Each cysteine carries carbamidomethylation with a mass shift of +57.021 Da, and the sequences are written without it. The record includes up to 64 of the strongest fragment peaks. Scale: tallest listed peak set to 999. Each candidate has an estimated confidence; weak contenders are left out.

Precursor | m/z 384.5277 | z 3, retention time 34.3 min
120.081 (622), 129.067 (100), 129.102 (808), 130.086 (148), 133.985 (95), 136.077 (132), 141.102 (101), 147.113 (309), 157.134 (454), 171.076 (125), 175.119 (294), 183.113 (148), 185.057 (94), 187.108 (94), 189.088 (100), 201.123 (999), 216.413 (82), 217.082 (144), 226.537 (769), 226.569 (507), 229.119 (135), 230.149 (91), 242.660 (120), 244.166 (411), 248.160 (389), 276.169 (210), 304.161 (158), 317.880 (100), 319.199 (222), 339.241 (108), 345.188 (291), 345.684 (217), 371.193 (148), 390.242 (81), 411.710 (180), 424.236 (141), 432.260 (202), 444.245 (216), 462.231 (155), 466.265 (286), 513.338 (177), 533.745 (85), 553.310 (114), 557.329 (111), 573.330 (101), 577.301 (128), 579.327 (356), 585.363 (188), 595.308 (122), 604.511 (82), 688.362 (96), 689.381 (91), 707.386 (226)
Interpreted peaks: 175.119 = y1; 304.161 = y2; 432.260 = y3; 579.327 = y4; 707.386 = y5; 411.710 = y6 2+; 462.231 = y7 2+; 229.119 = b2; 689.381 = y5-H2O; 345.188 = y5-H2O 2+; 345.684 = y5-NH3 2+; 201.123 = a2; 120.081 = imm(F)
Best match: DLTDQFKER [very strong, 99%]
Monoisotopic mass: 1150.5619 Da
Explained intensity: 33%
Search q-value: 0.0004
Measured neutral mass: 1150.561 Da
Order taken from the database: D1-L2
Another precursor seems to contribute: TKDVLEFATK (3+, m/z 384.55): 147.113 = y1; 230.149 = b2; 248.160 = y2; 319.199 = y3; 444.245 = b4; 466.265 = y4; 557.329 = b5; 595.308 = y5

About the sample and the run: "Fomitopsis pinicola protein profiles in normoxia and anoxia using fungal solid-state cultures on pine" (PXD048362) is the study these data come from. Origin (species): Fomitopsis pinicola. Protein cleavage by trypsin. Mass spectrometer: Orbitrap Exploris 480.